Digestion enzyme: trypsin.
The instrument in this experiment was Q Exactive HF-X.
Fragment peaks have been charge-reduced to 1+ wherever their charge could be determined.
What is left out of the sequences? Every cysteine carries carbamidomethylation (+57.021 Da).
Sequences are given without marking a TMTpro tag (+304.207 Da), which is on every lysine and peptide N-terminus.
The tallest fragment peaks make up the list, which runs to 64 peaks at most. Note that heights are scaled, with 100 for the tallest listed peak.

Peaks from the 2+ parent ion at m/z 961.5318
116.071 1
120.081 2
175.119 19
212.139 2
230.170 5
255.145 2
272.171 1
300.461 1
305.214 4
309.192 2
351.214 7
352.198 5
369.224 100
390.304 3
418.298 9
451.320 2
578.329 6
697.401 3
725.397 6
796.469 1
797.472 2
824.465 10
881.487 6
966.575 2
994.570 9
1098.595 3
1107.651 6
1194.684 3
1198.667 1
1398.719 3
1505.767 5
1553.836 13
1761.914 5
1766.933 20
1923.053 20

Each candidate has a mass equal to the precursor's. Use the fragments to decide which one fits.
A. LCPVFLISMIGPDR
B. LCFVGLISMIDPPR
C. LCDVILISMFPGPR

LCFVGLISMIDPPR, labeled B.

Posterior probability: 99%
Ions assigned: 175.119 y1, 272.171 y2, 369.224 y3, 1098.595 y10, 418.298 b1, 578.329 b2, 725.397 b3, 824.465 b4, 881.487 b5, 994.570 b6, 1107.651 b7, 1194.684 b8, 1553.836 b11, 255.145 y2-NH3, 351.214 y3-H2O, 352.198 y3-NH3, 390.304 a1, 697.401 a3, 796.469 a4, 966.575 a6, 120.081 F immonium, 305.214 tag ion